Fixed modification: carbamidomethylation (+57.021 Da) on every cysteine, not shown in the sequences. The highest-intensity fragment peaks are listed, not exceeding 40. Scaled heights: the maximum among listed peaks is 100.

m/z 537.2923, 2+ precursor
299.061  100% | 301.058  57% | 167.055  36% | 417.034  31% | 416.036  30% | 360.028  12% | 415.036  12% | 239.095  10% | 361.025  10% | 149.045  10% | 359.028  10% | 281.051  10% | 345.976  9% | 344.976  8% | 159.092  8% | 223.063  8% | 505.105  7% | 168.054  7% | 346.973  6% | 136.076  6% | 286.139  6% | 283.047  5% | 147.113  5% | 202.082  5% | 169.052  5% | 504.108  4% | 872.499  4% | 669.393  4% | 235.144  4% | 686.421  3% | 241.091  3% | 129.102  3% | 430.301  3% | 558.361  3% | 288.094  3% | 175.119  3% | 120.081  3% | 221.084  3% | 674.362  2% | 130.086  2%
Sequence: SNWQQGLLK
Estimated confidence: fairly confident
Other candidates: none in contention
Modified residues: none
Molecular formula: C48H76N14O14
Calculated mass: 1072.5665 Da
Precursor error: +3.3 ppm
Backbone bonds with an ion: 5 of 8
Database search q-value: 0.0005
Protein: Mechanosensitive ion channel protein (A0A0F7ST59)
Protein's organism: Phaffia rhodozyma
Measured neutral mass: 1072.570 Da
Residues whose order the peaks leave open: S1-N2, G6-L8
Matched peaks:
299.061  100% "?" | 301.058  57% "?" | 167.055  36% "?" | 417.034  31% "?" | 416.036  30% "?" | 360.028  12% "?" | 415.036  12% "?" | 239.095  10% "?" | 361.025  10% "?" | 149.045  10% "?" | 359.028  10% "?" | 281.051  10% "?" | 345.976  9% "?" | 344.976  8% "?" | 159.092  8% "immonium W" | 223.063  8% "?" | 505.105  7% "?" | 168.054  7% "?" | 346.973  6% "?" | 136.076  6% "?" | 286.139  6% "?" | 283.047  5% "?" | 147.113  5% "y1" | 202.082  5% "b2" | 169.052  5% "?" | 504.108  4% "?" | 872.499  4% "y7" | 669.393  4% "y6-17" | 235.144  4% "?" | 686.421  3% "y6" | 241.091  3% "?" | 129.102  3% "y1-18" | 430.301  3% "y4" | 558.361  3% "y5" | 288.094  3% "?" | 175.119  3% "?" | 120.081  3% "?" | 221.084  3% "?" | 674.362  2% "?" | 130.086  2% "y1-17"

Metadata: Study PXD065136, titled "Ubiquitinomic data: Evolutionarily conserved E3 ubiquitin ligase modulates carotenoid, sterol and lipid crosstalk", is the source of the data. The sample under study is from Phaffia rhodozyma. Conditions of this sample: strain: CBS 6938; material: cells; time: 12 h culture; extract: K-ε-GG ubiquitin remnant peptide enrichment. Enzymatic digestion was performed using trypsin. How were the spectra acquired? On Q Exactive HF-X, using HCD.